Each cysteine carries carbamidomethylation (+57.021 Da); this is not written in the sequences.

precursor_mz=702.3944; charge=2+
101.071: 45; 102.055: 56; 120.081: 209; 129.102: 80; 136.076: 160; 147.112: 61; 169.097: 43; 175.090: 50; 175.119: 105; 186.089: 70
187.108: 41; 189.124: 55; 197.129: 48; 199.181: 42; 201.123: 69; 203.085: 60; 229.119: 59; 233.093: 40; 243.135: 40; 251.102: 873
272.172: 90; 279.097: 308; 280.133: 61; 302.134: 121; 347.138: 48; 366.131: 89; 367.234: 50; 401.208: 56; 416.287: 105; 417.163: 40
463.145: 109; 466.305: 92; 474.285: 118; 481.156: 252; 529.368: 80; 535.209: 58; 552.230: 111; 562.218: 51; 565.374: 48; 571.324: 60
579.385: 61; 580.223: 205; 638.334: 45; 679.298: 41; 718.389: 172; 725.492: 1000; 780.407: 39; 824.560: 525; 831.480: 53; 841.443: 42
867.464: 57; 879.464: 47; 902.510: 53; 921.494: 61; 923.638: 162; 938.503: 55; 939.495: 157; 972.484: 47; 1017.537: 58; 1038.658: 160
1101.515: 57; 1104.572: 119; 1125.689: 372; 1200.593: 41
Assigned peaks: 725.492 (y(7)); 251.102 (a(2)); 824.560 (y(8)); 1125.689 (y(11)); 279.097 (b(2)); 481.156 (b(4)); 580.223 (b(5)); 923.638 (y(9)); 136.076 (immonium Y); 1038.658 (y(10)); 302.134 (internal-SDV); 552.230 (a(5)); 463.145 (b(4)-H2O); 416.287 (y(4)); 466.305 (internal-PVIGV); 366.131 (b(3)); 129.102 (y(1)-H2O); 529.368 (y(5)); 147.112 (y(1)); 579.385 (internal-PVIGVL); 562.218 (b(5)-H2O); 367.234 (internal-PVIG); 197.129 (internal-VP); 679.298 (b(6))
Suggested sequence: DYSDVVPVIGVLK - very strong, 99%
Modified residues: none
Calculated monoisotopic mass: 1402.7708 Da
Precursor error: +2.5 ppm
Intensity explained: 66%
Likely co-fragmented peptide: VSLSDAIFGLEPR/2 at m/z 702.39, with 175.119 (y(1)); 187.108 (b(2)); 272.172 (y(2)); 718.389 (y(6)); 902.510 (y(8)); 1017.537 (y(9)); 1104.572 (y(10))

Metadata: Protease: trypsin. The instrument was Orbitrap Exploris 480, and the fragmentation method was HCD.